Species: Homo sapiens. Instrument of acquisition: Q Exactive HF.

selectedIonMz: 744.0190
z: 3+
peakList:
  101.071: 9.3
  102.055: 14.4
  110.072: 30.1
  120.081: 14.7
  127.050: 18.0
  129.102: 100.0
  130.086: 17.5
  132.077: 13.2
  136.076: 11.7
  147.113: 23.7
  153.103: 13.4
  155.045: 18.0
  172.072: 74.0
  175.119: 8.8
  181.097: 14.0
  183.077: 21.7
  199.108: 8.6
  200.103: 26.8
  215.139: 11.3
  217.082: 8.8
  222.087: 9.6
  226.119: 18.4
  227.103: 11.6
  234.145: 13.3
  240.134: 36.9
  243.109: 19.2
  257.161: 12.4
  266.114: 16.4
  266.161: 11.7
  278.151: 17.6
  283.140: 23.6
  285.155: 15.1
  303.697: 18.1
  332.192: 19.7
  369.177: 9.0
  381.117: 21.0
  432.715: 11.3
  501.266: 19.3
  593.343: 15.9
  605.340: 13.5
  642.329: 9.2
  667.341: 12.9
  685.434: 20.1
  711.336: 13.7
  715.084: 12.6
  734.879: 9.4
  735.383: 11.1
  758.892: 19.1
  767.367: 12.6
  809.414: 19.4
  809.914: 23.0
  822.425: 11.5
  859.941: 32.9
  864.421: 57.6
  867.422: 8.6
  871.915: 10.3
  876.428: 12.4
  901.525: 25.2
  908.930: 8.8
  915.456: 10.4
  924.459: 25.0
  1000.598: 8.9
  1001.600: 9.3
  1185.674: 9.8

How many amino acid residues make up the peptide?
20 amino acid residues.

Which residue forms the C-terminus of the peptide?
Lysine, written K.

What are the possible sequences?
GNIETTSEDGQVFS[+79.9663]PKKGQK
ID confidence: 0.99

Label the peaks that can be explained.
101.071 is imm. Q, 102.055 is imm. E, 120.081 is imm. F, 129.102 is y1-H2O, 130.086 is y1-NH3, 147.113 is y1, 155.045 is b2-NH3, 172.072 is b2, 257.161 is a3, 285.155 is b3, 332.192 is y3, 593.343 is y11-H3PO4++, 642.329 is y11++, 685.434 is y6, 758.892 is y14-H3PO4++, 809.414 is y15-H3PO4++, 809.914 is y15-H3PO4++ M+1, 859.941 is y16-H3PO4++, 901.525 is y8-H3PO4, 908.930 is y16++, 924.459 is y17-H3PO4++, 1000.598 is y9-H3PO4, 1001.600 is y9-H3PO4 M+1, 1185.674 is y11-H3PO4

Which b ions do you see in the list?
b2 and b3.

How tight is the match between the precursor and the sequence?
We calculate m/z 744.0178, so the error is +1.7 ppm.